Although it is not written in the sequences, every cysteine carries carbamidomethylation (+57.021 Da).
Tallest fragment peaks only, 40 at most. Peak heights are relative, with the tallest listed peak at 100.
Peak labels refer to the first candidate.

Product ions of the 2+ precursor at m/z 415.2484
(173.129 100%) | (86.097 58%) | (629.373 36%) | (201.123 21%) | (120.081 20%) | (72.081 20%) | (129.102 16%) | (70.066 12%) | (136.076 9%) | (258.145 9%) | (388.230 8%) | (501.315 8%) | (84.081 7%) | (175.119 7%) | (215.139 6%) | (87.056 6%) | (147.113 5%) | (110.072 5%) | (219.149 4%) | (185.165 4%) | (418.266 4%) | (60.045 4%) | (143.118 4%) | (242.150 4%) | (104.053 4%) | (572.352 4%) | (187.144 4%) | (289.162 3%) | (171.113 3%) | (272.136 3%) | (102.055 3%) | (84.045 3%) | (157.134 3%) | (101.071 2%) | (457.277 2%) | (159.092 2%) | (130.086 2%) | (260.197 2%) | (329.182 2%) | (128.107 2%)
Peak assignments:
175.119	y1 +R
289.162	y2 +N
388.230	y3 +V
501.315	y4 +L
572.352	y5 +A
629.373	y6 +G
201.123	b2 +SL
258.145	b3 +G
329.182	b4 +A
272.136	y2-NH3
60.045	a1
173.129	a2
143.118	int LG-CO
171.113	int LG
242.150	int LGA
72.081	imm(V)
86.097	imm(L/I)
87.056	imm(N)
Top candidate: SLGALVNR, 0.99
Mods: none | Calculated monoisotopic mass: 828.4818 Da | Precursor mass error: +0.6 ppm | Explained intensity: 71% | Backbone bonds with an ion: 6 of 7 | Neutral mass: 828.482 Da | Specificity: one end was not made by the enzyme | Stretches of unproven order: S1-L2

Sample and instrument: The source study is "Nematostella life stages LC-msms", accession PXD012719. Source species: Nematostella vectensis. The proteins underwent trypsin digestion. Setup: Q Exactive, HCD.